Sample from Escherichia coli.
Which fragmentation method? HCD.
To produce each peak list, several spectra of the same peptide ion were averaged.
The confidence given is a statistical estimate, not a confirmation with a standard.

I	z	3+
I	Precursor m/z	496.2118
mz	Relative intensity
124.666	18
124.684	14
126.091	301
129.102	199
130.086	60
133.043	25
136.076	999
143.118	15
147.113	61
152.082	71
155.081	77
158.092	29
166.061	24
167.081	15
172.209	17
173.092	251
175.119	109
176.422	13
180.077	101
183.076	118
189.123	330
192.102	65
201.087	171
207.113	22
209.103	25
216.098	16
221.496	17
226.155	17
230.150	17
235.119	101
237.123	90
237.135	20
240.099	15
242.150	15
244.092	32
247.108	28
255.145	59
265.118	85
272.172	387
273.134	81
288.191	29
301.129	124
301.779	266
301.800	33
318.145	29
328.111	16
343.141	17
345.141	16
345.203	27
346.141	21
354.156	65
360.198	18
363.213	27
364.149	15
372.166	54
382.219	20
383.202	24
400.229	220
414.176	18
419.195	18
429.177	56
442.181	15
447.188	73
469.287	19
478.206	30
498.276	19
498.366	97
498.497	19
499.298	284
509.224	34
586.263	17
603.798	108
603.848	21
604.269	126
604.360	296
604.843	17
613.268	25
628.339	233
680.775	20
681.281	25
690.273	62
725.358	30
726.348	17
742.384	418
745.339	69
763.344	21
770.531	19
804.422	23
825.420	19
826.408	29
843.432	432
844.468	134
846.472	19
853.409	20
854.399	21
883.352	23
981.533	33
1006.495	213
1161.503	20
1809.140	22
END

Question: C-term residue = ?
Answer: Arginine (R)

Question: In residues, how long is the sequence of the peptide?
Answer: 12 residues.

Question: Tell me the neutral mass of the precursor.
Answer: Evaluating 3 × (m/z − 1.00728) gives 1485.614 Da.

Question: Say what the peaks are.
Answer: immonium Y at 136.08; y1-NH3 at 158.09; a2 at 173.09; y1 at 175.12; b2-H2O at 183.08; b2 at 201.09; internal TN at 216.10; internal NE at 244.09; y2-NH3 at 255.15; y2 at 272.17; internal TNE at 345.14; y3-H2O at 382.22; y3-NH3 at 383.20; y3 at 400.23; y4 at 499.30; y5 at 628.34; y6-NH3 at 725.36; y6 at 742.38; y7-H2O at 825.42; y7-NH3 at 826.41; y7 at 843.43

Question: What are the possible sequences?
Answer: EAEAY[+79.9663]TNEVQPR
Estimated probability: 99%

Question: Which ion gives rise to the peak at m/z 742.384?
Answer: m/z 742.384 is labelled y6, which refers to the last 6 residues (NEVQPR), charge 1+.

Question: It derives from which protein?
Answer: Modulator of FtsH protease HflK (hflK, P0ABC7), residues 267 to 278.